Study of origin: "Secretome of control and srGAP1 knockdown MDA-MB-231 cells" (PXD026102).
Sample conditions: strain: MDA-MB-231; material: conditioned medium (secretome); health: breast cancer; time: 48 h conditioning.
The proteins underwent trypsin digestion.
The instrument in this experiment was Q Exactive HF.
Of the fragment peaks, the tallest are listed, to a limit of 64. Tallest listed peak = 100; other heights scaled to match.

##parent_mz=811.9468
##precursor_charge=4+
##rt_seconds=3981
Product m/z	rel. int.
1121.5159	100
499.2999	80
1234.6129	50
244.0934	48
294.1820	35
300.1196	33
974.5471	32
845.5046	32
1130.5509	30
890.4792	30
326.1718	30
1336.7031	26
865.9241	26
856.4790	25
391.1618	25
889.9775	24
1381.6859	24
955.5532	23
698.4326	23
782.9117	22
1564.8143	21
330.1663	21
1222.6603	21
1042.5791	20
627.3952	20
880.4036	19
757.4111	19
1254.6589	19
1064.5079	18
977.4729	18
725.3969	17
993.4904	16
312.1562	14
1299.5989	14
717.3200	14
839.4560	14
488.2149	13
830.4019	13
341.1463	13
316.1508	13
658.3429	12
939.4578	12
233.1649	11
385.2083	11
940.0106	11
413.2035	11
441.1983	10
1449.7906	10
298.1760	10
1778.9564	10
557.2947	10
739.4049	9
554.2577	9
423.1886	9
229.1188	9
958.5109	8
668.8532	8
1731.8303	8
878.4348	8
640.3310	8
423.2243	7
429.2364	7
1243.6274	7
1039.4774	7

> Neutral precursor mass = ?
First m/z − 1.00728, then × 4: 3243.758 Da.

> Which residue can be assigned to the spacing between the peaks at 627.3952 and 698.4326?
The gap comes to 71.0374. The residue that fits is alanine (A), residue mass 71.0371.

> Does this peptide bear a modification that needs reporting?
No, there is none to report.

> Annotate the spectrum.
{"y4": 499.2999, "int. SPD": 300.1196, "y8": 974.5471, "y7": 845.5046, "y15^2 M+1": 890.4792, "int. PDI": 326.1718, "y11": 1336.7031, "b8": 856.4790, "y15^2": 889.9775, "b9": 955.5532, "y6": 698.4326, "y13^2": 782.9117, "y13": 1564.8143, "y10": 1222.6603, "b10": 1042.5791, "y5": 627.3952, "b7": 757.4111, "b12": 1254.6589, "y12^2": 725.3969, "y14^2": 839.4560, "b6": 658.3429, "int. SPDI": 413.2035, "y12": 1449.7906, "y15": 1778.9564, "b5": 557.2947, "b7-H2O": 739.4049, "y11^2": 668.8532, "b6-H2O": 640.3310, "int. DIVT": 429.2364}

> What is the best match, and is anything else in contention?
IAEDKTVVVSPDIVTIDLNTFEFAKPVQR (secure, 99%)
Likely co-fragmented peptide: EISEVFPDQFIHLGGDEVEFK (3+, m/z 812.40): y2 294.1820, b3 330.1663, y3 423.2243, y8 880.4036, y9 993.4904, y10 1130.5509, y11 1243.6274